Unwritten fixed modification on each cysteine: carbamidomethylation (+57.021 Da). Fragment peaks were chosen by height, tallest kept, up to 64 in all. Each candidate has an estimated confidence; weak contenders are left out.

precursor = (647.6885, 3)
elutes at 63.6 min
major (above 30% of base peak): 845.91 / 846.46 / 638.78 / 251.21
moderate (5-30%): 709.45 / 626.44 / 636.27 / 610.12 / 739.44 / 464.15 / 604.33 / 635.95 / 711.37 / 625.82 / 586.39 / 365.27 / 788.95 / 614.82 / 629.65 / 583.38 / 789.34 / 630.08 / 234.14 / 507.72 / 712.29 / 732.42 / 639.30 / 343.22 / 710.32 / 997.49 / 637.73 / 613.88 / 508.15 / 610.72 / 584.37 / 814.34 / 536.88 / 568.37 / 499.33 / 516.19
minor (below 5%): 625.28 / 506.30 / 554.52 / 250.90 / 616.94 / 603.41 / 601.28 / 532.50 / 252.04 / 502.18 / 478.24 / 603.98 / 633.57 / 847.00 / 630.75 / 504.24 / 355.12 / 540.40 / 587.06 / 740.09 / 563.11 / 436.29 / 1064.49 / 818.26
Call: LHNVYLEGAVLKPNM[Oxidation]VK, very high, 99%
Mods: oxidation on M15; Theoretical neutral mass: 1940.0554 Da; Mass error: -6.0 ppm; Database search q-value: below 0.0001; Precursor neutral mass: 1940.044 Da; Residues the ladder does not order: L1-H2, Y5-E7, G8-A9, V10-L11, P13-K17
Assigned peaks: 251.21 = b2+, 365.27 = b3+, 464.15 = b8++ or b4+, 536.88 = y10++, 586.39 = y5-H2O+, 604.33 = y5+, 732.42 = y6+, 739.44 = y13++, 788.95 = y14++, 845.91 = y15++, 997.49 = b9+

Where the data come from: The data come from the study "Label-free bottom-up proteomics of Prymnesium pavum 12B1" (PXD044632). The specimen is from Prymnesium parvum. Experimental condition: strain: 12B1; material: lyophilized cell pellet; extract: tryptic peptides (urea/SDS lysate). Proteins were digested with trypsin. Precursors were fragmented using CID; instrument: Orbitrap Fusion. Fragment m/z values are accurate only to about 0.5.